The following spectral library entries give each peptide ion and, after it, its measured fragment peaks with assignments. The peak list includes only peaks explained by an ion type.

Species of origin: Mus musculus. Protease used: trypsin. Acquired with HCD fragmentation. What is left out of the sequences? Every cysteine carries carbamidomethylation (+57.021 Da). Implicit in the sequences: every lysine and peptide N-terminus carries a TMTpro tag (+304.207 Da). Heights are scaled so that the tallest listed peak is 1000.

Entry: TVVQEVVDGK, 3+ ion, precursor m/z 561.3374
(171.149 54) [internal-VV-CO]
(187.108 30) [internal-VD-CO]
(199.144 25) [internal-VV]
(201.123 40) [internal-EV-CO]
(215.103 50) [internal-VD]
(228.134 83) [internal-VQ]
(229.118 24) [internal-EV]
(230.114 30) [internal-QE-CO]
(240.098 47) [internal-QE-H2O]
(258.109 234) [internal-QE]
(305.215 74) [intact tag]
(357.177 60) [internal-VQE]
(406.263 159) [b1]
(451.320 259) [y1]
(477.336 46) [a2]
(487.320 59) [b2-H2O]
(505.331 915) [b2]
(508.342 709) [y2]
(576.405 51) [a3]
(604.400 1000) [b3]
(605.359 61) [y3-H2O]
(623.369 914) [y3]
(704.426 44) [y4-H2O]
(704.465 31) [a4]
(722.438 466) [y4]
(732.458 471) [b4]
(821.507 45) [y5]
(833.506 73) [a5]
(844.474 34) [b5-NH3]
(861.501 851) [b5]
(950.548 23) [y6]
(960.569 120) [b6]
Estimated confidence: very strong